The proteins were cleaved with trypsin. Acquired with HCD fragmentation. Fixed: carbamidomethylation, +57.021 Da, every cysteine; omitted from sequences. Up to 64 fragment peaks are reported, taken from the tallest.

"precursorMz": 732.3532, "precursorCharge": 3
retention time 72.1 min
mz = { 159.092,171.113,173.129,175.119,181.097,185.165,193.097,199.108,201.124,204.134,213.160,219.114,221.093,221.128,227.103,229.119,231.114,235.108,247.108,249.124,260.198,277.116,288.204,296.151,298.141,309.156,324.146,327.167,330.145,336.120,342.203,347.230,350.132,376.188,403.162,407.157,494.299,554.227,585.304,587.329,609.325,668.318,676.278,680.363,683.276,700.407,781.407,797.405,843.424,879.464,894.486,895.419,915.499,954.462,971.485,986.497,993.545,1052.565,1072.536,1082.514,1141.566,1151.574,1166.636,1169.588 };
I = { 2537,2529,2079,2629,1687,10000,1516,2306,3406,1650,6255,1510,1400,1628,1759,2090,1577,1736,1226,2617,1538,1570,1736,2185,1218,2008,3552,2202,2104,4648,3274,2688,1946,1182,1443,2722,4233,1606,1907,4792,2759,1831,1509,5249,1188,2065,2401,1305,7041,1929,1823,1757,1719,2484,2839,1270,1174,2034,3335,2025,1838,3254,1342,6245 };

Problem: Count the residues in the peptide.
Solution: Residue count: 19.

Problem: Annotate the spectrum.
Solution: 260.20 y2, 347.23 y3, 494.30 y4, 609.33 y5, 680.36 y6, 843.42 y7, 971.49 y8, 1072.54 y9, 1169.59 y10, 213.16 b2, 342.20 b3, 895.42 b8, 954.46 y8-NH3, 1151.57 y10-H2O, 185.17 a2, 171.11 internal PT-CO, 173.13 internal SI-CO, 181.10 internal PT-H2O, 193.10 internal GY-CO, 199.11 internal PT, 201.12 internal SI, 219.11 internal FA, 221.09 internal GY, 229.12 internal VE, 235.11 internal YA, 309.16 internal PTQ-H2O, 327.17 internal PTQ, 336.12 internal GYD, 376.19 internal VEF, 407.16 internal AGYD

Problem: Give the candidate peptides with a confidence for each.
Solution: LVEFAGYDMPTQYADFSIK, probability 99%